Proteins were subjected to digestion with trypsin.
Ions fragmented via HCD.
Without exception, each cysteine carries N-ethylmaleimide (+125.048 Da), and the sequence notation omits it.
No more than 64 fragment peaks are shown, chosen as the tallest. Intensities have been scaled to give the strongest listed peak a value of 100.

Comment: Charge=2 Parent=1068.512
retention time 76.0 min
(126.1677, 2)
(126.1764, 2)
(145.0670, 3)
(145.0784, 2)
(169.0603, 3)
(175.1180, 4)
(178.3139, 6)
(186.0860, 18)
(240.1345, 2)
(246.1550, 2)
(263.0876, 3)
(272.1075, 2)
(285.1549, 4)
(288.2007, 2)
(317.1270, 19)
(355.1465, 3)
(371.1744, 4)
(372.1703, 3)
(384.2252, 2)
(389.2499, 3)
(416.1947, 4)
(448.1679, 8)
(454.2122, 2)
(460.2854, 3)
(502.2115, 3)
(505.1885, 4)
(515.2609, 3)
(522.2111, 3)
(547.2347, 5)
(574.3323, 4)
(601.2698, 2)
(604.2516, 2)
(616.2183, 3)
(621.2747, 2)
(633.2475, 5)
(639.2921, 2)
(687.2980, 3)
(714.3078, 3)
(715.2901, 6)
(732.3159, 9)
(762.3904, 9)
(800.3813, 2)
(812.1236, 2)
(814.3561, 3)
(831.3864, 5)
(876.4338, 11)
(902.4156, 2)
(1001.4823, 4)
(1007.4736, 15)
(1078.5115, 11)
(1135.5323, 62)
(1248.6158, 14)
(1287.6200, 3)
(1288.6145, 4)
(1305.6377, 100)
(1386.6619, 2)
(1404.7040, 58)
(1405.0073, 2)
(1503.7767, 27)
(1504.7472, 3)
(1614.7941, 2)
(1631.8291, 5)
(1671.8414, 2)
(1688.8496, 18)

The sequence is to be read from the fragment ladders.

The neutral mass of the precursor (m/z 1068.512, 2+) is 2135.009 Da.

The y ladder begins at 19.018 (water plus a proton) and is read from the C-terminus:
y1 175.1180: +156.1002 = R
y2 288.2007: +113.0827 = L/I
y3 389.2499: +101.0492 = T
y4 460.2854: +71.0355 = A
y5 574.3323: +114.0469 = N
y7 762.3904: +188.0581 = a gap that may be G + M (this step gives no order)
y8 876.4338: +114.0434 = N
y9 1007.4736: +131.0398 = M
y10 1078.5115: +71.0379 = A
y11 1135.5323: +57.0208 = G
y12 1248.6158: +113.0835 = L/I
y13 1305.6377: +57.0219 = G
y14 1404.7040: +99.0663 = V
y15 1503.7767: +99.0727 = V
y16 1631.8291: +128.0524 = Q
y17 1688.8496: +57.0205 = G
Whole peptide (MH+) minus the last y ion: 447.17 = a gap of unknown composition

b ladder as read from the N-terminus, with a proton (1.007) as the base:
b2 186.0860: +185.0787 = a gap that may be A + N, or G + Q (this step gives no order)
b3 317.1270: +131.0410 = M
b4 448.1679: +131.0409 = M
b5 505.1885: +57.0206 = G
b6 633.2475: +128.0590 = Q
b7 732.3159: +99.0684 = V
b8 831.3864: +99.0705 = V
b10 1001.4823: +170.0959 = a gap that may be A + V, or G + L/I (this step gives no order)

Together the steps give {185.0787}MMGQVVGLGAMN{188.0581}NATLR, with each open stretch written as its mass. L stands for leucine or isoleucine, which have the same mass.

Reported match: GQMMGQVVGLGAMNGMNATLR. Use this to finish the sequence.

Gap 185.0787 -> GQ (185.080)
Gap 188.0581 -> GM (188.062)
The peptide's calculated mass is 2135.011 Da.

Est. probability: 99%
Assigned peaks: 1305.6377 (y13); 1135.5323 (y11); 1404.7040 (y14); 1503.7767 (y15); 317.1270 (b3); 186.0860 (b2); 1688.8496 (y17); 1007.4736 (y9); 1248.6158 (y12); 1078.5115 (y10); 876.4338 (y8); 732.3159 (b7); 762.3904 (y7); 448.1679 (b4); 715.2901 (b7-NH3); 831.3864 (b8); 1631.8291 (y16); 633.2475 (b6); 175.1180 (y1); 285.1549 (internal-GQV); 574.3323 (y5); 1288.6145 (y13-NH3); 1001.4823 (b10); 416.1947 (internal-MGQV); 505.1885 (b5); 460.2854 (y4); 169.0603 (b2-NH3); 714.3078 (b7-H2O); 389.2499 (y3); 1287.6200 (y13-H2O); 616.2183 (b6-NH3); 263.0876 (internal-MM); 814.3561 (b8-NH3); 288.2007 (y2); 384.2252 (internal-GQVV); 1614.7941 (y16-NH3)